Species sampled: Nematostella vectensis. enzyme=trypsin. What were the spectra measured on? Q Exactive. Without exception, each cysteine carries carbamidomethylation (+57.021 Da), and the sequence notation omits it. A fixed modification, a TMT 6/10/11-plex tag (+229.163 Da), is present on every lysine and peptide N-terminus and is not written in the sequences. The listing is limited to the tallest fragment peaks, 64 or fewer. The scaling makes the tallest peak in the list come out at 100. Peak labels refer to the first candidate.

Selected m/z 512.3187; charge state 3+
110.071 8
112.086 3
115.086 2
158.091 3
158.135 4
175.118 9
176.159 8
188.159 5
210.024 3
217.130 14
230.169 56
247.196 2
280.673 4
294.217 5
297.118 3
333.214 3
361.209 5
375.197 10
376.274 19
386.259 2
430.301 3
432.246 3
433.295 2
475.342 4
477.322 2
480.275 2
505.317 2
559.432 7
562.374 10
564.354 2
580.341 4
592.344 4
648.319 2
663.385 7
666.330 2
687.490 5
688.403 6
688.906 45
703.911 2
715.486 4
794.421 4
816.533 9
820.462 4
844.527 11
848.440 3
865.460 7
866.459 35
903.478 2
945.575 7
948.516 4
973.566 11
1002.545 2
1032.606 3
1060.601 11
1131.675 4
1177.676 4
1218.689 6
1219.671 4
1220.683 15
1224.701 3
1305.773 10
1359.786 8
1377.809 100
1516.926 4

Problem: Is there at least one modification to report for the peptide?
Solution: None to report.

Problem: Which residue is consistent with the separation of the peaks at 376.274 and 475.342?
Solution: Gap 99.068: valine (V), residue mass 99.068.

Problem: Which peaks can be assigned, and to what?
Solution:
mz,ion
376.274,y1
475.342,y2
562.374,y3
820.462,y5
948.516,y6
294.217,b1^2
715.486,b2
844.527,b3
973.566,b4
1060.601,b5
580.341,b6^2
559.432,a1
687.490,a2
816.533,a3
945.575,a4
1032.606,a5
230.169,tag ion

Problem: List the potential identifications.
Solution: KQEESVK, 99%

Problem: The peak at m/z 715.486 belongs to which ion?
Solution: The peak at m/z 715.486 is assigned to b2, which represents the first 2 residues (KQ), charge 1+.